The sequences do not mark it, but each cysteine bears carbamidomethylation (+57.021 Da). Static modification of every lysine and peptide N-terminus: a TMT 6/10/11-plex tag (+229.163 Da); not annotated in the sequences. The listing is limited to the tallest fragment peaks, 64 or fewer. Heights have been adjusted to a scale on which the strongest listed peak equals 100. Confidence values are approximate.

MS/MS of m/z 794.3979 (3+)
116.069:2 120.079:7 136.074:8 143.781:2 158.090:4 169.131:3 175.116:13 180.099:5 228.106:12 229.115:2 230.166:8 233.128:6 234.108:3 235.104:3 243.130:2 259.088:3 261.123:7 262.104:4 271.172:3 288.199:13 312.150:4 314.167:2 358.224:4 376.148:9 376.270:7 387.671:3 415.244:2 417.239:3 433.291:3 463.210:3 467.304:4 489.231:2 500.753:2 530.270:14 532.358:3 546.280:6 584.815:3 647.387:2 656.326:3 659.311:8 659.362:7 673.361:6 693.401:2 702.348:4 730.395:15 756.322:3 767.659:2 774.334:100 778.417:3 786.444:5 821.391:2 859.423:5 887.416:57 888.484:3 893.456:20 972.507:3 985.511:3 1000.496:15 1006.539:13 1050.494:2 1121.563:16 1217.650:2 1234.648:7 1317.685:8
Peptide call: GAGDEDLIM(+15.99)LDIYAIEELR [99%]
Elemental formula: C101[13C]4H170N23[15N]O36S
Calculated mass: 2380.2035 Da
Error: -13.3 ppm
Share of listed intensity explained: 79%
Source protein: Alanine--tRNA ligase, cytoplasmic (Aars1, Q8BGQ7)
Protein's organism: Mus musculus
Precursor neutral mass: 2380.172 Da
Residues the ladder does not order: G1-A2
Annotation: y1 +R 175.116 | y2 +L 288.199 | y3 +E 417.239 | y4 +E 546.280 | y5 +I 659.362 | y6 +A 730.395 | y7 +Y 893.456 | y8 +I 1006.539 | y9 +D 1121.563 | y10 +L 1234.648 | b2 +GA 358.224 | b3 +G 415.244 | b4 +D 530.270 | b5 +E 659.311 | b6 +D 774.334 | b7 +L 887.416 | b8 +I 1000.496 | y1-NH3 158.090 | y2-NH3 271.172 | y11-CH4SO 1317.685 | b6-H2O 756.322 | a7 859.423 | a8 972.507 | DL internal 229.115 | IM(+15.99)-CO internal 233.128 | YA internal 235.104 | IE internal 243.130 | EE internal 259.088 | IM(+15.99) internal 261.123 | AIE internal 314.167 | M(+15.99)LD internal 376.148 | DIYA internal 463.210 | DLIM(+15.99) internal 489.231 | immonium Y 136.074 | intact tag 230.166

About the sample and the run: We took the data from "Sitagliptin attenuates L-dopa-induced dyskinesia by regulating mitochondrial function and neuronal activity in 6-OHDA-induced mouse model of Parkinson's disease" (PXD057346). The sample was taken from Mus musculus. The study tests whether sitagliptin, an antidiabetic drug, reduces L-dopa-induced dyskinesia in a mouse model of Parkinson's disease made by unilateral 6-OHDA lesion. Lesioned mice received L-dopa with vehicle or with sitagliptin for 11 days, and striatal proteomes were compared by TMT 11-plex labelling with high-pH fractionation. Experimental condition: run type: fraction series; material: striatum; mixed conditions: vehicle + L-dopa and sitagliptin + L-dopa; fraction: fraction 09. The protease here was trypsin. MS2 spectra: HCD, acquired on Orbitrap Exploris 240.